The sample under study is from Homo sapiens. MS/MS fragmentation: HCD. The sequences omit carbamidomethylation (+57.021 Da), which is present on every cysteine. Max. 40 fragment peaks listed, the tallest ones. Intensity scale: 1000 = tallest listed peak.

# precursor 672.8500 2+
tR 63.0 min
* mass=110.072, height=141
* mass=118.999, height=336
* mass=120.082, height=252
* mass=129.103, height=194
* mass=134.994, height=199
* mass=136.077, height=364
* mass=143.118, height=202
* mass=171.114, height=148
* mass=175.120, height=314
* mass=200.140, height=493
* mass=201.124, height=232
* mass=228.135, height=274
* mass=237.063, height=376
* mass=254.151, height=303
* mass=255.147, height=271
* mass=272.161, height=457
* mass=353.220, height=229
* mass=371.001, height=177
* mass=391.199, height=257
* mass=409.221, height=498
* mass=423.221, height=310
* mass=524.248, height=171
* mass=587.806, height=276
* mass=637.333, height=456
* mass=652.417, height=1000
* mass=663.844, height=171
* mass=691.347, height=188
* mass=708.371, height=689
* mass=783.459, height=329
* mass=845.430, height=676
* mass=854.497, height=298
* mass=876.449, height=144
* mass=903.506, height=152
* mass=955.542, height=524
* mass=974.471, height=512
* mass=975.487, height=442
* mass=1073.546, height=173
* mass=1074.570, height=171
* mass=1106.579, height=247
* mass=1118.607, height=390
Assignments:
ion	m/z
b7	708.371
y7	845.430
y8	974.471
y3	409.221
b3	272.161
b6	637.333
y1	175.120
y7²⁺	423.221
b3-H2O	254.151
imm F	120.082
int. TV	201.124
b4-H2O	353.220
a2	143.118
y6-NH3	691.347
y9	1073.546
precursor-H2O²⁺	663.844
y4	524.248
b2	171.114
imm H	110.072
Candidate: GLTVEHAIDSFR [probable, 90%]
Mods: none | Theoretical neutral mass: 1343.6834 Da | Precursor error: +1.5 ppm | Bond coverage: 9 of 11 | Protein: U4/U6.U5 tri-snRNP-associated protein 1 (SART1, O43290) | Residues: 256-267 | Taxon: Homo sapiens | Measured neutral mass: 1343.685 Da